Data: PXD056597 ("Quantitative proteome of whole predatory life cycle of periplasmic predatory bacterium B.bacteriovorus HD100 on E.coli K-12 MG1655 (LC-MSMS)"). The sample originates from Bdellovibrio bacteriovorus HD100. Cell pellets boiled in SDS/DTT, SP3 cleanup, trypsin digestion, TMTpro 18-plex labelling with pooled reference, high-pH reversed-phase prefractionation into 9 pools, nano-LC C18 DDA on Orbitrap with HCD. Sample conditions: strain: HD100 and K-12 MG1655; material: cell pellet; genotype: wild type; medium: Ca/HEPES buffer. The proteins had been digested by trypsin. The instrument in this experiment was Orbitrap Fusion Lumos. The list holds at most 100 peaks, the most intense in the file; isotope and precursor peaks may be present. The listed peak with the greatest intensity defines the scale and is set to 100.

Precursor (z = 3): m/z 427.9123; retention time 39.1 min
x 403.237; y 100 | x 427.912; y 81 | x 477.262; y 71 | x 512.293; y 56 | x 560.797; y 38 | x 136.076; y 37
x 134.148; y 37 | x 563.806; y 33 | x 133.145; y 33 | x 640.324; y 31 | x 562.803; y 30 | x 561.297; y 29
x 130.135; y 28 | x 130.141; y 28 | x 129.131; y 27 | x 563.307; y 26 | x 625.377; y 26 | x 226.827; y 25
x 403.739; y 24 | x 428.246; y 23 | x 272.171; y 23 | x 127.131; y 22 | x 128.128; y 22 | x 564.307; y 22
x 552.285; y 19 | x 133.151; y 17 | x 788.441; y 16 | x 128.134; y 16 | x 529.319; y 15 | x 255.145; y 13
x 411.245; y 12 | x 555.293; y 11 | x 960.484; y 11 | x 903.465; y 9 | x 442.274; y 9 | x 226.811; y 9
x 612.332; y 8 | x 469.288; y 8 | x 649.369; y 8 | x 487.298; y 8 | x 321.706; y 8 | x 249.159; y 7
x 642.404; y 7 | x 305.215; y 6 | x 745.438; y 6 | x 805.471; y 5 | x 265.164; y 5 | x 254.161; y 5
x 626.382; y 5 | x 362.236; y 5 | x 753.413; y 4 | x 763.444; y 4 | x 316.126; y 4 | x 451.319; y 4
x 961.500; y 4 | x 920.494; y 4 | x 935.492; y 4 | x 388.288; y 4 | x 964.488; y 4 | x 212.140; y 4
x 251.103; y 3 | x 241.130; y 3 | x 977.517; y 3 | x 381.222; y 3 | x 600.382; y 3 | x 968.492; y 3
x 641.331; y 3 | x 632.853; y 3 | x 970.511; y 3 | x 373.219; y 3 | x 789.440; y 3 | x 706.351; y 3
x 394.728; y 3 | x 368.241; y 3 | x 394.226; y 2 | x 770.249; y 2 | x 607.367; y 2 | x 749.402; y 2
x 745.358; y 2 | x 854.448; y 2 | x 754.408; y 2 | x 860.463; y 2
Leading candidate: [TMTpro]-GDYLTRPR
Confidence in the match: 0.99
Mass error: -0.9 ppm; Cleavages seen: 5 of 7; Source protein: Hypothetical Membrane Spanning Protein (Bd0592, Q6MQ88)
Annotation: reporter ion at 127.131, reporter ion at 128.128, reporter ion at 128.134, reporter ion at 129.131, reporter ion at 130.135, reporter ion at 130.141, reporter ion at 133.145, reporter ion at 133.151, reporter ion at 134.148, imm(Y) at 136.076, y(2)-H2O at 254.161, y(2)-NH3 at 255.145, y(4)^2 at 265.164, y(2) at 272.171, intact tag at 305.215, y(5)^2 at 321.706, b(1) at 362.236, y(6)-NH3^2 at 394.728, y(6)^2 at 403.237, y(6)^2+i at 403.739, y(3)-NH3 at 411.245, precursor^3 at 427.912, precursor^3+i at 428.246, b(2) at 477.262, y(4)-NH3 at 512.293, y(4) at 529.319, a(3) at 612.332, y(5)-NH3 at 625.377, y(5)-NH3+i at 626.382, b(3) at 640.324, b(3)+i at 641.331, y(5) at 642.404, b(4) at 753.413, y(6)-NH3 at 788.441, y(6)-NH3+i at 789.440, y(6) at 805.471, y(7)-NH3 at 903.465, y(7) at 920.494